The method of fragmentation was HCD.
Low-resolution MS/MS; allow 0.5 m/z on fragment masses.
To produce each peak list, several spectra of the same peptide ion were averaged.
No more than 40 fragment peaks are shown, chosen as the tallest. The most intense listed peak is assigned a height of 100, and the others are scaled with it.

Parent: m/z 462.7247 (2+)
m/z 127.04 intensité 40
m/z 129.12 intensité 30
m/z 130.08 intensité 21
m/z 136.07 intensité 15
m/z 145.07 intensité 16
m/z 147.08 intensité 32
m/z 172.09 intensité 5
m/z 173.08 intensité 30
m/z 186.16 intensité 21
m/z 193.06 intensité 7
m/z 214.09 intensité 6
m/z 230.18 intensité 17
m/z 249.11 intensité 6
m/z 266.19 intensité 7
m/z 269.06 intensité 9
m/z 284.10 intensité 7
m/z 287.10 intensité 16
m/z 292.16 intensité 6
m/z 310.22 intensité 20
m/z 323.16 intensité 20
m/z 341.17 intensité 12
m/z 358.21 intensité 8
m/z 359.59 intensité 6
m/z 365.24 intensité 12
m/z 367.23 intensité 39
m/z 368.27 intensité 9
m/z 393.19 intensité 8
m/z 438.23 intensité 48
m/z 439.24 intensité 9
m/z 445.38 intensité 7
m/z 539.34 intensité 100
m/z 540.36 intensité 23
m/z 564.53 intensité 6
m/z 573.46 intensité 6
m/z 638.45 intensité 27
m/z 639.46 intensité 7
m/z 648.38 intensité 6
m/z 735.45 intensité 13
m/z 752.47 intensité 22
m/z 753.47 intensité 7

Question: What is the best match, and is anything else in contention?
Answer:
* GDNVTAGYK: 99%

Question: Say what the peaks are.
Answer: 539.34 -> y5, 438.23 -> y4, 367.23 -> y3, 147.08 -> y1, 129.12 -> y1-18, 173.08 -> b2, 638.45 -> y6, 540.36 -> y5 13C, 752.47 -> y7, 310.22 -> y2, 145.07 -> a2, 287.10 -> b3, 136.07 -> Imm-Y, 735.45 -> y7-17, 439.24 -> y4 13C, 368.27 -> y3 13C, 269.06 -> b3-18, 358.21 -> a4, 753.47 -> y7 13C, 639.46 -> y6 13C, 292.16 -> y2-18

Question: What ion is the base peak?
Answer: The peak at m/z 539.34 comes from y5, that is, the last 5 residues (TAGYK), charge 1+.

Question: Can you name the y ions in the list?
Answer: y1, y2, y3, y4, y5, y6 and y7.